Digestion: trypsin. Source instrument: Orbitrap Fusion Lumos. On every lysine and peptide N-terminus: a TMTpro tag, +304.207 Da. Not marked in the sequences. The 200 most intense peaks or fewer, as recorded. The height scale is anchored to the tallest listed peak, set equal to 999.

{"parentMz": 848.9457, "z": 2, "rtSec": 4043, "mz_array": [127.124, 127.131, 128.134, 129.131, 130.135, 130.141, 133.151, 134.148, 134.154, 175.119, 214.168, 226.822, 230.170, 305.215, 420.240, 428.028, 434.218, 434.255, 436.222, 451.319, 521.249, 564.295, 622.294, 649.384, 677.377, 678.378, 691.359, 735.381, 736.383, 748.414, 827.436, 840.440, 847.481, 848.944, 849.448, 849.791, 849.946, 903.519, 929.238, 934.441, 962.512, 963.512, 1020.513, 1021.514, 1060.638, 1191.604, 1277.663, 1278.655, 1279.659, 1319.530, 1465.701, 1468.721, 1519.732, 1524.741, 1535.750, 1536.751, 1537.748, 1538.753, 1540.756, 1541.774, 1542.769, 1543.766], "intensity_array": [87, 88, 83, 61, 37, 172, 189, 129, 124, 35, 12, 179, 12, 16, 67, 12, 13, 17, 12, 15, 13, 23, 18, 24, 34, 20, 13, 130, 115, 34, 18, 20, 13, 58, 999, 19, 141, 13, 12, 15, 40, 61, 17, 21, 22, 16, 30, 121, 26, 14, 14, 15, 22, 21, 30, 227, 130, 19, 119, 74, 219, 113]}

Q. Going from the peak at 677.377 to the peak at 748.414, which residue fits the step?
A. That is a gap of 71.037, so it matches alanine (A) (residue mass 71.037).

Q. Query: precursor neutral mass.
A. 1695.877 Da, the result of (m/z minus 1.00728) times 2.

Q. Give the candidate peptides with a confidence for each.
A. DSGIAVDLTSAGMR, 99%

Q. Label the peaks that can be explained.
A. 133.15 tag reporter, 130.14 tag reporter, 735.38 y7, 134.15 tag reporter, 134.15 tag reporter, 736.38 y7 isotope, 127.13 tag reporter, 127.12 tag reporter, 128.13 tag reporter, 420.24 b1, 129.13 tag reporter, 848.94 precursor++, 962.51 b7, 130.14 tag reporter, 175.12 y1, 748.41 b5, 677.38 b4, 649.38 a4, 564.30 b3, 1021.51 y10 isotope, 678.38 b4 isotope, 840.44 precursor-NH3++, 622.29 y6, 1020.51 y10, 305.22 tag ion, 521.25 y5, 434.22 y4